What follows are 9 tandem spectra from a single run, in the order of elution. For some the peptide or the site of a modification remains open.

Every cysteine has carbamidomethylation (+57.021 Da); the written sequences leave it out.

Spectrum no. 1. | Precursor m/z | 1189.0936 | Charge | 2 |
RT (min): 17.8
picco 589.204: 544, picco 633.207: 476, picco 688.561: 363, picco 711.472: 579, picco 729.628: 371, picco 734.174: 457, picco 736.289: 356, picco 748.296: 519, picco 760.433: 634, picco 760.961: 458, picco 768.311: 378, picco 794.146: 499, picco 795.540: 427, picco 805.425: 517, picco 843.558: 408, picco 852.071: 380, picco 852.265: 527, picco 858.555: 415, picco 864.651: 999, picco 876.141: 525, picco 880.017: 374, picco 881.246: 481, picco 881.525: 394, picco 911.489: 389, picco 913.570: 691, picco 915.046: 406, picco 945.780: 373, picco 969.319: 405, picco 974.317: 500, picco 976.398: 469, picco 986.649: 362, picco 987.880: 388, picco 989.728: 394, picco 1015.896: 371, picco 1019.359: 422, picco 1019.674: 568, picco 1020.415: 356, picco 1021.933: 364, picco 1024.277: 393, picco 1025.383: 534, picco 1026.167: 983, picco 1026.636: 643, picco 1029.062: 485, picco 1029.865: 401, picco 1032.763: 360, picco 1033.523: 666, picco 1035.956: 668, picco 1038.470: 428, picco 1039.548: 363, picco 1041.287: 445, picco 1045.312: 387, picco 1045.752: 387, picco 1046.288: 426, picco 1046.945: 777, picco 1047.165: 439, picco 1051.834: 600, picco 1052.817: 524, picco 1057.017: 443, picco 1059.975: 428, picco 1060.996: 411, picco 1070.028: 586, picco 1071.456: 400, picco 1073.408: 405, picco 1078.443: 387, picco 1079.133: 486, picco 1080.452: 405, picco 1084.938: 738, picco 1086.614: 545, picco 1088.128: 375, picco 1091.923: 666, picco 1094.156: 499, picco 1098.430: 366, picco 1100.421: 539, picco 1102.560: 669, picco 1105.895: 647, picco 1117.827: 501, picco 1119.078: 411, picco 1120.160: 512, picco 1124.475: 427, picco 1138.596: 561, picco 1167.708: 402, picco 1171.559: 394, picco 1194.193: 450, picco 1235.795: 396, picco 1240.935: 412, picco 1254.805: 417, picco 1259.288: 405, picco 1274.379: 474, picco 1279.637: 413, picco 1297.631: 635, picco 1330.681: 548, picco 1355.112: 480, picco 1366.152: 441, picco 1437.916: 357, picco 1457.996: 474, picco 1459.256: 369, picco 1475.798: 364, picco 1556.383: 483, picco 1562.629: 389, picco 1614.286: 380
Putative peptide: no reliable match

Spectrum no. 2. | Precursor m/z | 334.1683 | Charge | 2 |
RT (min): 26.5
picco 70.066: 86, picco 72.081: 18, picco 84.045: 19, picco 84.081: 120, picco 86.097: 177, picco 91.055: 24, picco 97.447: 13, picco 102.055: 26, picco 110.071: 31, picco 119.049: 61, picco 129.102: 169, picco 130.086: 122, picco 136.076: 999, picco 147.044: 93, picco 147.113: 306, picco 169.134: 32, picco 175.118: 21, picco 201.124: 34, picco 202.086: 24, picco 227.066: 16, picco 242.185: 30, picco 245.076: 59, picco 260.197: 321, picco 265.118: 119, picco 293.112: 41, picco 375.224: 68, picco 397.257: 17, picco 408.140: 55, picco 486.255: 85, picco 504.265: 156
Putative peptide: no confident match

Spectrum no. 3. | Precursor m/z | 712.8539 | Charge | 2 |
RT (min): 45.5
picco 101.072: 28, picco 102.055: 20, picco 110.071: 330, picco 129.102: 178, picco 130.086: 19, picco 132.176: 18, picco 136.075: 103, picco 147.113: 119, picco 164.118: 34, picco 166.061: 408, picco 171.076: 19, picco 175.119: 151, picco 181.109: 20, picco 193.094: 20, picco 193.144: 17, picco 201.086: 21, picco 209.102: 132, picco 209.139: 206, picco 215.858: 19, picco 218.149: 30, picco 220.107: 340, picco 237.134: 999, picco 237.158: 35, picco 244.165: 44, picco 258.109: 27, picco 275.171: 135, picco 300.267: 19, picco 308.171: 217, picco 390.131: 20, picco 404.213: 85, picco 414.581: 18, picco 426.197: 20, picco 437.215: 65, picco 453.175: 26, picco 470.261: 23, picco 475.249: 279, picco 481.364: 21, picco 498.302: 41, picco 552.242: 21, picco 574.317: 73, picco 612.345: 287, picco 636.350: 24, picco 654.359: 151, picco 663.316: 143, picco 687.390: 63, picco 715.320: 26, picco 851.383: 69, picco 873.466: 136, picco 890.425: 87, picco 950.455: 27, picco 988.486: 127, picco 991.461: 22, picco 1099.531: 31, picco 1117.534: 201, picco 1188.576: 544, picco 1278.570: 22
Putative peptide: none found

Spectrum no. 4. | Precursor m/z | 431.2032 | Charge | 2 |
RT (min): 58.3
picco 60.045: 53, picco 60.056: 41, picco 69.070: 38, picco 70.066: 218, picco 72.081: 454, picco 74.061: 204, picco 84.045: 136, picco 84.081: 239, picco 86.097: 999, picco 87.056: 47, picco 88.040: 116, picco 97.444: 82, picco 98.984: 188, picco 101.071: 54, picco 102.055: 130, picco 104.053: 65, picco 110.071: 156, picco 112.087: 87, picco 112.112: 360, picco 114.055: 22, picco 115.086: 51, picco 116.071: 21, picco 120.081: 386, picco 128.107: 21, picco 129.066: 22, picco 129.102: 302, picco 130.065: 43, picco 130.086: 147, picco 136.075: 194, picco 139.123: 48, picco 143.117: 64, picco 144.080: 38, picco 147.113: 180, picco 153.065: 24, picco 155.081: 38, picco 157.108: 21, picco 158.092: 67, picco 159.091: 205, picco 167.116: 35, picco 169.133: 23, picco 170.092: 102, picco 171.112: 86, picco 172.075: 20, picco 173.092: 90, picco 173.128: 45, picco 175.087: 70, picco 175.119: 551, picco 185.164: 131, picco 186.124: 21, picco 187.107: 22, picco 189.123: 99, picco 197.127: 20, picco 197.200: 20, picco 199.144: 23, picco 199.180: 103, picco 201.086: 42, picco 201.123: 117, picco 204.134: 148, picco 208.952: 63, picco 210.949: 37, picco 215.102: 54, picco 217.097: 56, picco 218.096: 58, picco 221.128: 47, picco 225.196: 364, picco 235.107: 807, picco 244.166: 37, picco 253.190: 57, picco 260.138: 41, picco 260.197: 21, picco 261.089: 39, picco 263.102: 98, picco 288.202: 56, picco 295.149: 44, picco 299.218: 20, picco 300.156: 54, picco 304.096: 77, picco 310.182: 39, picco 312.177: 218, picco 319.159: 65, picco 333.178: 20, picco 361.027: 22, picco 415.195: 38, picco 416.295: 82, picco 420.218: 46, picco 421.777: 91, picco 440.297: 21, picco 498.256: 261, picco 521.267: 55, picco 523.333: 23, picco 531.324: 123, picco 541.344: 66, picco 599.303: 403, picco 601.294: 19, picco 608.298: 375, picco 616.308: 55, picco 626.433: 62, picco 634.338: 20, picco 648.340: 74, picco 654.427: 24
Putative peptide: none found

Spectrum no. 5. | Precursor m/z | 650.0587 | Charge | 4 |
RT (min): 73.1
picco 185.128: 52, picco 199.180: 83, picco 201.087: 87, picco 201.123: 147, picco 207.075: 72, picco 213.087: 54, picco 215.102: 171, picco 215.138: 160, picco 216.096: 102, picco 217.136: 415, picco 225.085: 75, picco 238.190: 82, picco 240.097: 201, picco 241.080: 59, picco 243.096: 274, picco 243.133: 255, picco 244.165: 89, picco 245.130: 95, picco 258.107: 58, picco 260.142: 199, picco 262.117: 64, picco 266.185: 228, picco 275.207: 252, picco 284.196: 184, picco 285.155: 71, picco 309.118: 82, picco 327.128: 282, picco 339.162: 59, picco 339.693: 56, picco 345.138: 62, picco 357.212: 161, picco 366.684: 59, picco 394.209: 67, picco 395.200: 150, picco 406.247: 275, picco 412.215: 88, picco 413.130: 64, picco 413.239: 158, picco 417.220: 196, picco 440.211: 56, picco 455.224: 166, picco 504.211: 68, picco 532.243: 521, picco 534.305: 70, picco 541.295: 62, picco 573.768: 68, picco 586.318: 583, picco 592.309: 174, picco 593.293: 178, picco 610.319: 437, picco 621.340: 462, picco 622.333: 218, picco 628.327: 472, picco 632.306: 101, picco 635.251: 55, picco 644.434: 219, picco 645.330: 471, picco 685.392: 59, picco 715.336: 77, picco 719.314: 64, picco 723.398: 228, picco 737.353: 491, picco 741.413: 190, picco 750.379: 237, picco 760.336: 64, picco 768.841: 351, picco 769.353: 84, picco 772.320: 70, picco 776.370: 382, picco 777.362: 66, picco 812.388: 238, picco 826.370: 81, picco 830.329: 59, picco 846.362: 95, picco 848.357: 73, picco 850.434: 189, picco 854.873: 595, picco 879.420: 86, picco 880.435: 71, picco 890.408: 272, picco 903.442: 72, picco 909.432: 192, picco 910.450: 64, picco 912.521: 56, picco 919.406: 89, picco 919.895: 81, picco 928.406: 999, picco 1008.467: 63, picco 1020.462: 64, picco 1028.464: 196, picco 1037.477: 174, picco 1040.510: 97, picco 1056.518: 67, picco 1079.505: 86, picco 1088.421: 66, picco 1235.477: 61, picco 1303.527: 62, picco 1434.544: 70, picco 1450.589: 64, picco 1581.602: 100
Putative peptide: not identified

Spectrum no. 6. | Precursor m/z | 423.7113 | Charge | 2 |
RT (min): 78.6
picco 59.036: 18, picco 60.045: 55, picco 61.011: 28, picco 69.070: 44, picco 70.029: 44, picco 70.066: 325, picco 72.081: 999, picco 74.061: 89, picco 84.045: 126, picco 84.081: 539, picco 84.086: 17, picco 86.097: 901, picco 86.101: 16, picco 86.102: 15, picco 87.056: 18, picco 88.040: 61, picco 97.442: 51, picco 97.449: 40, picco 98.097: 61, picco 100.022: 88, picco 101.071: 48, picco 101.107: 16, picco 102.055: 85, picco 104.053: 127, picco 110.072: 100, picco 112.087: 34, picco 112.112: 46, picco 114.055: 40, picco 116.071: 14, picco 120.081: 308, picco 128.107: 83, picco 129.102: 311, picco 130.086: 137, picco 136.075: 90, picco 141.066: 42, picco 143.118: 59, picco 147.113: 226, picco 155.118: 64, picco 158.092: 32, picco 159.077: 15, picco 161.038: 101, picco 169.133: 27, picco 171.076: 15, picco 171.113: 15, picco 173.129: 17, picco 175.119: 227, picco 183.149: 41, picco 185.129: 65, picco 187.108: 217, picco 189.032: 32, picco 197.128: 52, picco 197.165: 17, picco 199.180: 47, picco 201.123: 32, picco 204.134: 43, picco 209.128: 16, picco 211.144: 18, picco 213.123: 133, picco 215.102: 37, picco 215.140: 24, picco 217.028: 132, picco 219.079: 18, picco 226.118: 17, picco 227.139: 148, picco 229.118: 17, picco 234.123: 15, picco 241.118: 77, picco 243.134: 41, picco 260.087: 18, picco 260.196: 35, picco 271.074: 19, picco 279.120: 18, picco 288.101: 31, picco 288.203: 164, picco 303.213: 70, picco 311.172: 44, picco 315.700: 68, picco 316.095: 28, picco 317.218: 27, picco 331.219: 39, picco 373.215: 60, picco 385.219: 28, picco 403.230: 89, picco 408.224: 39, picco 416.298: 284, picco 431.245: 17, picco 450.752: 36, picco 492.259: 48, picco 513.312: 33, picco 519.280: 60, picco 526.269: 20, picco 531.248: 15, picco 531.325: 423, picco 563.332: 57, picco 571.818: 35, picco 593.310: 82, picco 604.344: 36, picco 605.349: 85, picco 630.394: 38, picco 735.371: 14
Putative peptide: no confident match

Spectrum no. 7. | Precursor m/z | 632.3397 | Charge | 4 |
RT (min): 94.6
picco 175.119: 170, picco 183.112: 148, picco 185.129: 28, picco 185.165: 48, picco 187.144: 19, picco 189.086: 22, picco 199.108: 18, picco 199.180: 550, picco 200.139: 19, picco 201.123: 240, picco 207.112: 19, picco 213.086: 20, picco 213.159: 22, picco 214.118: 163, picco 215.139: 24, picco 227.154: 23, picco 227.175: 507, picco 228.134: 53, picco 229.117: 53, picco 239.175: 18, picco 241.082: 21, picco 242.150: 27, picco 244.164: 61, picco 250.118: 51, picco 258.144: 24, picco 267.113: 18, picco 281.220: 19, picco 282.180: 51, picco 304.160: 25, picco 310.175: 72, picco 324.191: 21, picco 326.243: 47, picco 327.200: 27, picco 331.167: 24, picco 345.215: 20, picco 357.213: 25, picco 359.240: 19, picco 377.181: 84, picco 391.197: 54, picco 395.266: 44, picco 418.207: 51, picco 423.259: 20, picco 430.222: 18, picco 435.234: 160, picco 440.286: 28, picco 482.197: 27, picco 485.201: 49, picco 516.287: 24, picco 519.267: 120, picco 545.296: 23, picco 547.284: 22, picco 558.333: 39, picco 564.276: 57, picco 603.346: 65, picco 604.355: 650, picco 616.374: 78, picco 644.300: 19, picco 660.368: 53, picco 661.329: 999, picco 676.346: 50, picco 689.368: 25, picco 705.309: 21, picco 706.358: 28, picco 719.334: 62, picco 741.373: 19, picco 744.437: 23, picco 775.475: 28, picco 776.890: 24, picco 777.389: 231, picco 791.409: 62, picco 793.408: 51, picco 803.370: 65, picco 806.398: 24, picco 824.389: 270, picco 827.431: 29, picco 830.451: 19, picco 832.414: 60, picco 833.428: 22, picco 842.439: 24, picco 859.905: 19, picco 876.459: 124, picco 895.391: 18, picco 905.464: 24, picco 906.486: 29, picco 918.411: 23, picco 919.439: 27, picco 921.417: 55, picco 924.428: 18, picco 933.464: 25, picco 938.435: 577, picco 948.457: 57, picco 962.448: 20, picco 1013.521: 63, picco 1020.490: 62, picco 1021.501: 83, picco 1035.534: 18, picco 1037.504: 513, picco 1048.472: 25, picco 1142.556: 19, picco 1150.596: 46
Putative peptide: unidentified

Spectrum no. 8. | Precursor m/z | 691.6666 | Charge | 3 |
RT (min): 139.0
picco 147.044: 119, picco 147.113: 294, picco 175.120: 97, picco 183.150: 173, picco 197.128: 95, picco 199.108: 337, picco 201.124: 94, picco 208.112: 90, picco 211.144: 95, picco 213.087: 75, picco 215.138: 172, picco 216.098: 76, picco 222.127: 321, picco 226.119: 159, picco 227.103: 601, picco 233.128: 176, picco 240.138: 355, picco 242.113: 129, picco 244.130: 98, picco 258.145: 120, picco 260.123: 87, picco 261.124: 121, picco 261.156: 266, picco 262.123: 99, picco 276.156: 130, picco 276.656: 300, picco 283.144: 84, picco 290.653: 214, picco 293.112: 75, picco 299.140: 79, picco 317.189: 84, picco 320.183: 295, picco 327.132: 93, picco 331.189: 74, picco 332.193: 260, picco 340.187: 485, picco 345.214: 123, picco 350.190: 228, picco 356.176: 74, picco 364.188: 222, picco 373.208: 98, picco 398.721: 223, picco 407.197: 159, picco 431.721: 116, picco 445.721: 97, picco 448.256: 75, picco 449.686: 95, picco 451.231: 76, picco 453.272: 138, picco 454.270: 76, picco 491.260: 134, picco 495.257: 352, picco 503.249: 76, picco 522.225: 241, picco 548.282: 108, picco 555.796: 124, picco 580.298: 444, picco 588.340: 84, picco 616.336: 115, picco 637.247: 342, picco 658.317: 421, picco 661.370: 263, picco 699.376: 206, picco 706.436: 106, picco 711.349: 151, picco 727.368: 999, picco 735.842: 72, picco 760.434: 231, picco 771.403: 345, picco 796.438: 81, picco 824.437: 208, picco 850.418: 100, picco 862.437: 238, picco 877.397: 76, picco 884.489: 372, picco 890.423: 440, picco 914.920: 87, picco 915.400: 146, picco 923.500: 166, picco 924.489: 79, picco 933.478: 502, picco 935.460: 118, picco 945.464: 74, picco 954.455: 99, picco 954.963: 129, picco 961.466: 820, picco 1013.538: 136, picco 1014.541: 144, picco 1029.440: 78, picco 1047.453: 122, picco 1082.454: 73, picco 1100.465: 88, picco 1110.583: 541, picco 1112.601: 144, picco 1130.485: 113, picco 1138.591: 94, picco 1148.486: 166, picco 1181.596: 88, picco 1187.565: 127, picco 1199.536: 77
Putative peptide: no reliable match

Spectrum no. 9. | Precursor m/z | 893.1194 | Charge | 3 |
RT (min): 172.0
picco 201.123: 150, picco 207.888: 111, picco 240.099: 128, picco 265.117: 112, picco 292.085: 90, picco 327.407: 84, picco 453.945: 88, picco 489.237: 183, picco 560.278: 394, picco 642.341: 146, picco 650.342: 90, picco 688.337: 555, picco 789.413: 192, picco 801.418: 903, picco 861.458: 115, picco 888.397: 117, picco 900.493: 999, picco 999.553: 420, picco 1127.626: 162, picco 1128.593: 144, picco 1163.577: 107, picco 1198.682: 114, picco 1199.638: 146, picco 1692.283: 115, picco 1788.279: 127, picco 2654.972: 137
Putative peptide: no peptide assigned

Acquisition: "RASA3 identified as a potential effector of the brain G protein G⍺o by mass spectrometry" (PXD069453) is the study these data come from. Sample origin: Mus musculus. The study asks whether activated Gαo directly binds effector proteins in the brain. Gαo complexes were immunopurified from mouse brain lysates pretreated with GDP or GTPγS, with control IgG immunoprecipitations as negative controls, in triplicate, and analysed by LC-MS/MS to find proteins enriched with active Gαo. Sample conditions: material: whole brain lysate immunoprecipitate; treatment: control IgG IP; extract: gel plug in-gel tryptic digest. The protease here was trypsin. Spectra were acquired by HCD fragmentation; the instrument was Q Exactive Plus.